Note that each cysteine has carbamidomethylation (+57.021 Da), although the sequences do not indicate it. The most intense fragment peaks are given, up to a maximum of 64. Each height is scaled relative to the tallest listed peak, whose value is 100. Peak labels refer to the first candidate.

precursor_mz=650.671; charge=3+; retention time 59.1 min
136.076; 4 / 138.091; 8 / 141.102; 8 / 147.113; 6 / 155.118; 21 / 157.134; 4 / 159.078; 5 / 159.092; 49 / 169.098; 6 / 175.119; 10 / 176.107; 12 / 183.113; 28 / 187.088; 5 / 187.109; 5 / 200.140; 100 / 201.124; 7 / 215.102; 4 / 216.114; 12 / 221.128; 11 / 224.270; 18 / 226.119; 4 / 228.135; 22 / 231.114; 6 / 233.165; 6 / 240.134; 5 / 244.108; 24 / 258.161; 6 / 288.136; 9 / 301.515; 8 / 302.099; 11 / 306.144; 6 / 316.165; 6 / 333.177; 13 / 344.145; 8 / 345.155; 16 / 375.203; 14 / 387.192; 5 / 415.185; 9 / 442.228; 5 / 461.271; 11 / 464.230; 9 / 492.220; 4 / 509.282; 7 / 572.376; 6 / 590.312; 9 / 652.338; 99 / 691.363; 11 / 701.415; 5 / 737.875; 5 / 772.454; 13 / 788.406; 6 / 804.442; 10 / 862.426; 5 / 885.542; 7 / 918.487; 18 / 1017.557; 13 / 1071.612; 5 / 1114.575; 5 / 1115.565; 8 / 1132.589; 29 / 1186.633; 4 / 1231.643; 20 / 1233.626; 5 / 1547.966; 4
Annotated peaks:
m/z 147.113: y1
m/z 333.177: y3
m/z 461.271: y4
m/z 590.312: y5
m/z 691.363: y6
m/z 804.442: y7
m/z 918.487: y8
m/z 1017.557: y9
m/z 509.282: y9 2+
m/z 1132.589: y10
m/z 1231.643: y11
m/z 737.875: y13 2+
m/z 788.406: y14 2+
m/z 228.135: b2
m/z 375.203: b3
m/z 1114.575: y10-H2O
m/z 1115.565: y10-NH3
m/z 200.140: a2
m/z 159.078: int. TG
m/z 187.109: int. VD-CO
m/z 215.102: int. VD
m/z 216.114: int. GW-CO
m/z 244.108: int. GW
m/z 288.136: int. FTG-H2O
m/z 306.144: int. FTG
m/z 345.155: int. TGW
m/z 442.228: int. DVNL
m/z 492.220: int. FTGW
m/z 159.092: W immonium
Proposed sequence: NLFTGWVDVNLTEKGEK
Confidence in the match: high
Other candidates: -
Intensity explained: 54% | Cleavages seen: 13 of 16 | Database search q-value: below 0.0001 | Measured neutral mass: 1948.991 Da | Order not shown by the fragments: N1-L2, G5-W6, G15-E16

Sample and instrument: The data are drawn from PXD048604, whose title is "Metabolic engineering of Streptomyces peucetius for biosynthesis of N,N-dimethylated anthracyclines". The sample derives from Streptomyces peucetius subsp. caesius. Proteolytic enzyme: trypsin. Acquired on Q Exactive HF with HCD.